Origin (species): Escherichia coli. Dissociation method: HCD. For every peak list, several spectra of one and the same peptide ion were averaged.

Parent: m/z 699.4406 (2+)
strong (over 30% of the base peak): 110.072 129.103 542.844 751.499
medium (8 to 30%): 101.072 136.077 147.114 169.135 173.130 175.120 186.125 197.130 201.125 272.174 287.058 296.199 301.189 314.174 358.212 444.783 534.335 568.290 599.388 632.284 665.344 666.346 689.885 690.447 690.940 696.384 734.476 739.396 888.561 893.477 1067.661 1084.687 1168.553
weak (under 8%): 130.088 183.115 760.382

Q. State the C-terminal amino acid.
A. R (arginine).

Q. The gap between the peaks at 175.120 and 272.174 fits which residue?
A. gap=97.054; residue=proline (P); residue mass=97.053

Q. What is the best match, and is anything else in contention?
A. {"VTIPVHPIIRPR": "very strong, 99%"}

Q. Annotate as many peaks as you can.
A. 175.12 -> y1+ | 272.17 -> y2+ | 751.50 -> y6+ | 888.56 -> y7+ | 444.78 -> y7++ | 1084.69 -> y9+ | 542.84 -> y9++ | 599.39 -> y10++ | 201.13 -> b2+ | 734.48 -> y6-NH3+ | 1067.66 -> y9-NH3+ | 534.34 -> y9-NH3++ | 183.12 -> b2-H2O+ | 296.20 -> b3-H2O+ | 173.13 -> a2+ | 690.45 -> precursor-H2O++ | 690.94 -> precursor-NH3++ | 169.14 -> int. PV-CO | 197.13 -> int. PV | 110.07 -> H immonium

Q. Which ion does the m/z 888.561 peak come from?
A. Ion: y7+. m/z: 888.561. Corresponds to the last 7 residues (HPIIRPR), charge 1+.

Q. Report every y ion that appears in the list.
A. y1, y2, y6, y7, y9 and y10.

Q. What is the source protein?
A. PF03932 family protein CutC (cutC, P67826), residues 50 to 61.

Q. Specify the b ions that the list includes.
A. b2.